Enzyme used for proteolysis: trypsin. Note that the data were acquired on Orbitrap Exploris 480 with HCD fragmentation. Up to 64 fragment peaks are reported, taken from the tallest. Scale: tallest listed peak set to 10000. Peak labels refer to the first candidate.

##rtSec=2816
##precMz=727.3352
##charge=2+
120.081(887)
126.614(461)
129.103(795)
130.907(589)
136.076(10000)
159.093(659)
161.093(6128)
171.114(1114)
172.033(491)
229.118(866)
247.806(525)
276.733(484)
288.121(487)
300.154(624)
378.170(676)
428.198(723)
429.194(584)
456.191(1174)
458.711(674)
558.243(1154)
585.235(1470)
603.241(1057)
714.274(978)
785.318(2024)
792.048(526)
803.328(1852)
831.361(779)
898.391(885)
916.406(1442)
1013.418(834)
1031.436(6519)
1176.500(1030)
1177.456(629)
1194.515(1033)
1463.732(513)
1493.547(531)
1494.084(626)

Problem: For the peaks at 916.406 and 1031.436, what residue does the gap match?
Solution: Gap 115.030: aspartate (D), residue mass 115.027.

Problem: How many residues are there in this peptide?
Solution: 13 residues.

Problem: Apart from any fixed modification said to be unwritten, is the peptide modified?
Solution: The answer is no.

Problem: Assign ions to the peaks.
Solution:
161.093: y2+
288.121: b3+
603.241: b5+
803.328: b7+
916.406: b8+
1031.436: b9+
1194.515: b10+
456.191: b4-H2O+
585.235: b5-H2O+
714.274: b6-H2O+
785.318: b7-H2O+
898.391: b8-H2O+
1013.418: b9-H2O+
1176.500: b10-H2O+
171.114: int VA
229.118: int LD
378.170: int DYV
136.076: Imm-Y
159.093: Imm-W

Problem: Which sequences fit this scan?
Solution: EASWEEALDYVAA (99%)